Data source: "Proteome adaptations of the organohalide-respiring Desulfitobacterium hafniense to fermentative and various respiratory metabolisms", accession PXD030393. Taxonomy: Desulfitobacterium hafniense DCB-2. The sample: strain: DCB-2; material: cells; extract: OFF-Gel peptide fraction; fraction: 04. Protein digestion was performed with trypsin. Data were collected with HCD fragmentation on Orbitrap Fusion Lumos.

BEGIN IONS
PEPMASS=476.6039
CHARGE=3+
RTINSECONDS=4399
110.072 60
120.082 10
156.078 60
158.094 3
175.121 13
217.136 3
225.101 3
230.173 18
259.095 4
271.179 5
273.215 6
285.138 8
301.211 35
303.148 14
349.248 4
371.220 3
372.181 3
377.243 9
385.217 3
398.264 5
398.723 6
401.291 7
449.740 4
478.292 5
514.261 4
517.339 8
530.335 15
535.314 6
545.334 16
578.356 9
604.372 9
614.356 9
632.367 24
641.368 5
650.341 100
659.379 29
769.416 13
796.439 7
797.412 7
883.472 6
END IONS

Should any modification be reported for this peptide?
Yes. To be listed: a TMT 6/10/11-plex tag on the N-terminus.

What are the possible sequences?
* [+229.1629]-APFSHEELIR, near certain, 99%

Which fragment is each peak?
110.072 -> imm. H, 120.082 -> imm. F, 158.094 -> y1-NH3, 175.121 -> y1, 225.101 -> int SH, 230.173 -> whole tag, 259.095 -> int EE, 271.179 -> y2-NH3, 273.215 -> a1, 301.211 -> b1, 372.181 -> int EEL, 385.217 -> b5(2+), 398.264 -> b2, 398.723 -> y6(2+), 401.291 -> y3, 449.740 -> b6(2+), 514.261 -> b7(2+), 517.339 -> a3, 530.335 -> y4, 545.334 -> b3, 604.372 -> a4, 614.356 -> b4-H2O, 632.367 -> b4, 641.368 -> y5-H2O, 659.379 -> y5, 796.439 -> y6, 883.472 -> y7

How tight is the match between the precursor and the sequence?
The error is +8.9 ppm, given a calculated m/z of 476.5997.